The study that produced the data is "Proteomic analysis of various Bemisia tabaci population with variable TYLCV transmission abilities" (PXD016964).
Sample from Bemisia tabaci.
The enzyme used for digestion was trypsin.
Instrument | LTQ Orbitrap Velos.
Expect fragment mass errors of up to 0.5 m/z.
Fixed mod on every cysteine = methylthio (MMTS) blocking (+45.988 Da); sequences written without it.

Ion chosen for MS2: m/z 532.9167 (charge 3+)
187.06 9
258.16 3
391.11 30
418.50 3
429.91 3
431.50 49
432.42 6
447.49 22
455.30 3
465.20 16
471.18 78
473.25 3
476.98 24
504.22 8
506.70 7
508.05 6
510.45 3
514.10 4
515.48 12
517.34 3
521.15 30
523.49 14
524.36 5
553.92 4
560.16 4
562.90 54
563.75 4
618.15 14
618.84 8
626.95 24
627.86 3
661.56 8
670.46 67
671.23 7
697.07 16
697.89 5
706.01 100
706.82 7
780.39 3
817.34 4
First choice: GEASQGDGDKGTYRR (90%)
Mods: none | Molecular formula: C63H101N23O26 | Mass error: -0.3 ppm | Share of listed intensity explained: 67% | Bonds covered: 6 of 14 | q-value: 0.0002 | Protein match: Plectin/eS10 N-terminal domain-containing protein (BEMITA_LOCUS1296, A0A9N9ZXQ0) | Position in protein: 134-148 | Residues the ladder does not order: G1-E2, G6-D7, G8-D9, K10-R15
Labelled peaks: 780.39: y6+; 391.11: y6++; 476.98: y8++; 562.90: y10++; 626.95: y11++; 670.46: y12++; 447.49: y12+++; 706.01: y13++; 471.18: y13+++; 187.06: b2+; 258.16: b3+; 817.34: b9+; 697.07: y13-H2O++; 618.15: y11-H2O++ or y11-NH3++